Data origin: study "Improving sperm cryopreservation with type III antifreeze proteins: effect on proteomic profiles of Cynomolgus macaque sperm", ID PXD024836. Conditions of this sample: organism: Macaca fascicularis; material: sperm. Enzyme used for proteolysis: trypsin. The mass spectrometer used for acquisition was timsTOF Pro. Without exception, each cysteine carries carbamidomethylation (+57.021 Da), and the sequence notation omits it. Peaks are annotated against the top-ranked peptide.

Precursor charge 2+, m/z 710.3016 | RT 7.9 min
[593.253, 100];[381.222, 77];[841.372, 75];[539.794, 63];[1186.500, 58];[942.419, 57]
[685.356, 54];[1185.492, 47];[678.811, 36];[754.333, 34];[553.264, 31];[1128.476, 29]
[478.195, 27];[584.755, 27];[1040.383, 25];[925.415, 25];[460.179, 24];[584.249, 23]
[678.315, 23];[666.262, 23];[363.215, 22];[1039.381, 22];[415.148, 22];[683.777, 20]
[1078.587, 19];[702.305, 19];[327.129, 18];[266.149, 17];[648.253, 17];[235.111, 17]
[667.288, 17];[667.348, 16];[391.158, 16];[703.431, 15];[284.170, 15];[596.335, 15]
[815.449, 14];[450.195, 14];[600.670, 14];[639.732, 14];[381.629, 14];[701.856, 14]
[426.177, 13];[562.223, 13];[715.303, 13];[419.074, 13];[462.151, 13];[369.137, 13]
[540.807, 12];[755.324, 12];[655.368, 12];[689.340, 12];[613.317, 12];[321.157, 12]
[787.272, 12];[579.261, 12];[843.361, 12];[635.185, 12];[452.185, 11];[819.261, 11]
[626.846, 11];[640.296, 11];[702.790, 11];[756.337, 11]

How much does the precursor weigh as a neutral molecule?
With 1.00728 as the proton mass, (m/z − 1.00728) × 2 = 1418.589 Da.

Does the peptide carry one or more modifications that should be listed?
No, none to report.

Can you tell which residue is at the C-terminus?
Lysine (K)

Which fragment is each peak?
284.170 y2 +HK, 381.222 y3 +P, 553.264 y5 +GD, 640.296 y6 +S, 754.333 y7 +N, 841.372 y8 +S, 942.419 y9 +T, 1128.476 y11 +GE, 1185.492 y12 +G, 593.253 y12^2, 235.111 b2 +SF, 478.195 b5 +GGE, 666.262 b7 +TS, 1039.381 b11, 584.249 y12-18^2, 460.179 b5-18, 648.253 b7-18, 450.195 a5, 391.158 int FGGE, 584.755 y12-18^2 M+1, 1040.383 b11 M+1, 1186.500 y12 M+1

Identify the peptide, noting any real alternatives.
SFGGETSNSGDPHK (0.99)

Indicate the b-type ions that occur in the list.
b2, b5, b7 and b11.

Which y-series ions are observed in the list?
y2, y3, y5, y6, y7, y8, y9, y11 and y12.